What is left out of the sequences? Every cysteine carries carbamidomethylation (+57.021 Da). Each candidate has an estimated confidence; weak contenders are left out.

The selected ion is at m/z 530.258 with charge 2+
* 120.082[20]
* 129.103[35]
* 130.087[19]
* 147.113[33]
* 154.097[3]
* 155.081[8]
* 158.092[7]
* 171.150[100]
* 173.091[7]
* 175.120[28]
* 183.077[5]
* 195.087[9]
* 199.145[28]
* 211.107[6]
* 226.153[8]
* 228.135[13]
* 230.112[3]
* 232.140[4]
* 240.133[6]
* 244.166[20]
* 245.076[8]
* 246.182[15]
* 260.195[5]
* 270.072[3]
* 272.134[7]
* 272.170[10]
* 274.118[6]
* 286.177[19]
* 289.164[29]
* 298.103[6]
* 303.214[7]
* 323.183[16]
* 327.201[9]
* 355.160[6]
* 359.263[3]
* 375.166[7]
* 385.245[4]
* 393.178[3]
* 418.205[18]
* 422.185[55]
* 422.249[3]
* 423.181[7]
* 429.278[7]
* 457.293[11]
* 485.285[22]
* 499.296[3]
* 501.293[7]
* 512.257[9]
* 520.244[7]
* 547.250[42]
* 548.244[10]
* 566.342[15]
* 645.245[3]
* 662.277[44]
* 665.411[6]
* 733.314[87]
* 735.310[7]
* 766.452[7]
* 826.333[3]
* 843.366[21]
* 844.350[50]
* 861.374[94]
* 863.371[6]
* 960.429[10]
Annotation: 171.15 (a2), 861.37 (y7), 733.31 (y6), 422.19 (y7-H2O^2+), 844.35 (y7-NH3), 662.28 (y5), 547.25 (y4), 289.16 (y2), 199.15 (b2), 175.12 (y1), 843.37 (y7-H2O), 418.21 (y3), 228.14 (internal-VQ), 327.20 (b3), 245.08 (internal-DE), 272.13 (y2-NH3), 158.09 (y1-NH3), 645.25 (y5-NH3)
Leading candidate: VVQADEENR
Certainty: 99%
Runners-up: none in contention
Elemental formula: C42H70N14O18; Calculated mass: 1058.4993 Da; Matched intensity: 60%; Cleavages seen: 7 of 8; Neutral mass: 1058.501 Da; Residues the ladder does not order: none

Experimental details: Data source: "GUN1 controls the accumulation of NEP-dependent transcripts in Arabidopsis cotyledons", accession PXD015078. The sample was taken from Arabidopsis thaliana. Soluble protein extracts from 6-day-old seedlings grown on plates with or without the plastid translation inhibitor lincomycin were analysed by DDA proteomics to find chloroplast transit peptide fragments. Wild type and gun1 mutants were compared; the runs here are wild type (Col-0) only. The sample: strain: Col-0; genotype: wild type; material: seedlings (cotyledons); treatment: none (no lincomycin); time: 6 days after sowing; extract: soluble protein fraction. The enzyme used for digestion was trypsin. The spectra were recorded on Q Exactive.